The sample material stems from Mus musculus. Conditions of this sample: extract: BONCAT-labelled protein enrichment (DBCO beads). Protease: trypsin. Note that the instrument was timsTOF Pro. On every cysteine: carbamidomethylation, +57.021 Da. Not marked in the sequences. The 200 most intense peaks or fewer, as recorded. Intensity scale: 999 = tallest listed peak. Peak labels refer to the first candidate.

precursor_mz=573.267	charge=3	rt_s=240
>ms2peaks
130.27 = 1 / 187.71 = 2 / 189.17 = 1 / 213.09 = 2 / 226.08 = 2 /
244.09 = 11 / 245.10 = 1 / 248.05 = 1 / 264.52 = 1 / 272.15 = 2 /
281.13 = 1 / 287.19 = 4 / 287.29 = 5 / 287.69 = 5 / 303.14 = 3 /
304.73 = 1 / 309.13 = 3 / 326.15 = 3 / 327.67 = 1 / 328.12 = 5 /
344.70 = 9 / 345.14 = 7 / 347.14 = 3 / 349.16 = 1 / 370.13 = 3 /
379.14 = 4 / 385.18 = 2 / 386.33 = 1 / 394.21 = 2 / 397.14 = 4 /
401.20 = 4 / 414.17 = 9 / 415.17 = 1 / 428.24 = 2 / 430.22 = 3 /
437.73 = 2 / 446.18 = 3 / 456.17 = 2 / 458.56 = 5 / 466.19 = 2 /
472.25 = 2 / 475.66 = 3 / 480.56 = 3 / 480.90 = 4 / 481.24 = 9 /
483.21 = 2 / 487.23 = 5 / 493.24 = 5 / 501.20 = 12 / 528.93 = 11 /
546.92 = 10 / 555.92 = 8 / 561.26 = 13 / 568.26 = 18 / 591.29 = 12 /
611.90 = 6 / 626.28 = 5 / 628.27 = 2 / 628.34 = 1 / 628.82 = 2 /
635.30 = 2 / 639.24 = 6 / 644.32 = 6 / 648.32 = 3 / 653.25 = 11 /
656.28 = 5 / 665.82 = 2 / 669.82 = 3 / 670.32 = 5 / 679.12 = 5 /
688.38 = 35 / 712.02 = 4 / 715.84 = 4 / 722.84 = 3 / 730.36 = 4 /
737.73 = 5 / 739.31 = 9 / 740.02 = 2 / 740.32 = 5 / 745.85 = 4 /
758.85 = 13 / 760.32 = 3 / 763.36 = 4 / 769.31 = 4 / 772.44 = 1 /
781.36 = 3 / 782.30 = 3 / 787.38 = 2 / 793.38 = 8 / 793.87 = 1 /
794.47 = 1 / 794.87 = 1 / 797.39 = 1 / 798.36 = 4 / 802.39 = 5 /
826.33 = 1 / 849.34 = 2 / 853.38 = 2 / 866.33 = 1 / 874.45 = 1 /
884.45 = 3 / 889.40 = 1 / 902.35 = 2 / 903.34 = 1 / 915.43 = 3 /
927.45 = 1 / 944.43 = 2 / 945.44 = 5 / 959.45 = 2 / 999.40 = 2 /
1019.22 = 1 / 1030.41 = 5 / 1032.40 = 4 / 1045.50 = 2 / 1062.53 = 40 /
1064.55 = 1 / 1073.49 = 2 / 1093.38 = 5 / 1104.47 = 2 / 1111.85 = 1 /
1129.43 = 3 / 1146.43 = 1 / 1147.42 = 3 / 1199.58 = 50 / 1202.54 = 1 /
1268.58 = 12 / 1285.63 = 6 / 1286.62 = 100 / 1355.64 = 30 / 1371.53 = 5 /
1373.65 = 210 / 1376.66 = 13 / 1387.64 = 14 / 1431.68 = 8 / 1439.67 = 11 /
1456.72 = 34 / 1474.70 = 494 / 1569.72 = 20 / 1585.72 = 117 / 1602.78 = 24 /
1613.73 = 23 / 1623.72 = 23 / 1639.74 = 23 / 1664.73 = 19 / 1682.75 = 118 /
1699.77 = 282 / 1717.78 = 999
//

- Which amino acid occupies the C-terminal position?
  It is arginine (R).

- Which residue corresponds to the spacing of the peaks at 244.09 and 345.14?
  Measured gap 101.05 versus residue mass 101.05: a match to threonine (T).

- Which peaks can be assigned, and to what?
  287.19 (y4(2+)) | 688.38 (y5) | 344.70 (y5(2+)) | 874.45 (y7) | 437.73 (y7(2+)) | 481.24 (y8(2+)) | 1062.53 (y9) | 1199.58 (y10) | 1286.62 (y11) | 1373.65 (y12) | 1474.70 (y13) | 1602.78 (y14) | 244.09 (b2) | 345.14 (b3) | 656.28 (b6) | 1030.41 (b10) | 428.24 (y3-17) | 472.25 (y8-18(2+)) | 1045.50 (y9-17) | 591.29 (y10-18(2+)) | 635.30 (y11-17(2+)) | 1355.64 (y12-18) | 1456.72 (y13-18) | 1585.72 (y14-17) | 793.38 (y14-17(2+)) | 226.08 (b2-18) | 414.17 (b4-18) | 501.20 (b5-18) | 639.24 (b6-17) | 739.31 (b7-18) | 826.33 (b8-18) | 628.27 (b12-18(2+)) | 1717.78 (precursor) | 326.15 (internal-SHT) | 245.10 (b2 13C) | 740.32 (b7-18 13C)

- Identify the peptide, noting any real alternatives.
  DQTSSHTSADDKNRR (confidence 0.99)

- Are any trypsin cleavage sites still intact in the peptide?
  Yes, 2; the enzyme did not cut after K12 and R14.

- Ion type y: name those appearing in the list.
  y4, y5, y7, y8, y9, y10, y11, y12, y13 and y14.